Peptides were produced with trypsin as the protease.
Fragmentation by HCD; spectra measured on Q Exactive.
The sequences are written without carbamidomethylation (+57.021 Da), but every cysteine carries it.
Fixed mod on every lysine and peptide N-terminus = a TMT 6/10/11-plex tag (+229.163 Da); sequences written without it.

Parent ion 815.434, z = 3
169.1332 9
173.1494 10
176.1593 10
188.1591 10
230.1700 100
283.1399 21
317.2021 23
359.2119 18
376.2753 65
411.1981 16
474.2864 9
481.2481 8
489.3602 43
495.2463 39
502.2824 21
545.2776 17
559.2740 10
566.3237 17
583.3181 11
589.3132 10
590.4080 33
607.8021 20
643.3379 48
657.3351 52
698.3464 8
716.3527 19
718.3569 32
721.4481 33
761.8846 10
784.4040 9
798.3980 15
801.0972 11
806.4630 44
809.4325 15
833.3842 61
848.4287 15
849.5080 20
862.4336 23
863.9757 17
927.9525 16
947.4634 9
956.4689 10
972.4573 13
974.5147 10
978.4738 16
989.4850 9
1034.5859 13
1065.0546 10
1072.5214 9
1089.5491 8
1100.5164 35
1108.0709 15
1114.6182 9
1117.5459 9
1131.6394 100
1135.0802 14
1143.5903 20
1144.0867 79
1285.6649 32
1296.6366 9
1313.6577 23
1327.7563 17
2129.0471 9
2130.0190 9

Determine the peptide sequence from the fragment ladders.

Charge 3+ and m/z 815.434 put the neutral mass of the precursor at 2443.280 Da.

Take water plus a proton (19.018) as the start and read the y series from the C-terminus:
y1 376.2753: +357.2575 = K(+229.16)
y2 489.3602: +113.0849 = L/I
y3 590.4080: +101.0478 = T
y4 721.4481: +131.0401 = M
y5 849.5080: +128.0599 = Q
y7 1034.5859: +185.0779 = possibly A + N, or G + Q
y8 1131.6394: +97.0535 = P
y10 1327.7563: +196.1169 = possibly P + V
Mass difference, last y ion to MH+: 1116.53 = an open gap

b series (read from the N-terminus; start 1.007, a proton):
b1 317.2021: +316.1948 = S with the terminal +229.16
b3 502.2824: +185.0803 = possibly A + N, or G + Q
b4 589.3132: +87.0308 = S
b5 718.3569: +129.0437 = E
b6 833.3842: +115.0273 = D
b7 989.4850: +156.1008 = R
b8 1117.5459: +128.0609 = Q
b10 1313.6577: +196.1118 = possibly P + V

These steps get as far as S[185.0803]SEDRQ[196.1118]P[185.0779]QMTLK, leaving the gaps open. Each L may be isoleucine.

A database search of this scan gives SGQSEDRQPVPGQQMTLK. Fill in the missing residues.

The gap of 185.0803 is GQ, calculated 185.080.
The gap of 196.1118 is PV, calculated 196.121.
The gap of 185.0779 is GQ, calculated 185.080.
Whole peptide: calculated 2443.290 Da, measured 2443.280.

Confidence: very high
Fragment assignments: 1131.64 (y8) | 230.17 (whole tag) | 376.28 (y1) | 833.38 (b6) | 657.34 (b10^2) | 806.46 (y12^2) | 489.36 (y2) | 495.25 (b7^2) | 1100.52 (b8-17) | 590.41 (y3) | 721.45 (y4) | 718.36 (b5) | 1285.66 (a10) | 1313.66 (b10) | 862.43 (b14^2) | 317.20 (b1) | 502.28 (b3) | 283.14 (internal PGQ) | 607.80 (b9^2) | 849.51 (y5) | 566.32 (y8^2) | 863.98 (y13^2) | 1327.76 (y10) | 978.47 (b16^2) | 411.20 (internal PGQQ) | 927.95 (b15^2) | 809.43 (p-18^3) | 798.40 (b13^2) | 972.46 (b7-17) | 1034.59 (y7) | 559.27 (b8^2) | 589.31 (b4) | 1296.64 (b10-17) | 474.29 (a3) | 1114.62 (y8-17) | 989.49 (b7) | 1117.55 (b8) | 1089.55 (a8)